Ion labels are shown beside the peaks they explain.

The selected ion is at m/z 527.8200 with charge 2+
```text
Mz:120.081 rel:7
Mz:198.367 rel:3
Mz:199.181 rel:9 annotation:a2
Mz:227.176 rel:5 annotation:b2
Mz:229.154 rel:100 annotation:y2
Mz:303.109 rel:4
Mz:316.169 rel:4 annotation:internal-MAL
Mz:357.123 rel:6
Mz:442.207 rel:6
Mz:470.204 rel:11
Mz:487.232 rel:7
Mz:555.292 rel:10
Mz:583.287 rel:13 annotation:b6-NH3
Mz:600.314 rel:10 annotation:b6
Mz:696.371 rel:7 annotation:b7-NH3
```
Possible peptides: {"LIGNMALLPI": "75%", "something else": "25%"}
Observed mass: 1053.625 Da

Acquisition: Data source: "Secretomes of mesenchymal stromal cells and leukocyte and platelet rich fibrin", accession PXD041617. The sample comes from Homo sapiens. Sample conditions: material: L-PRF conditioned medium; extract: conditioned medium, 3 kDa ultrafiltration. Proteins were subjected to digestion with trypsin. Precursors were fragmented using HCD; instrument: LTQ Orbitrap Elite.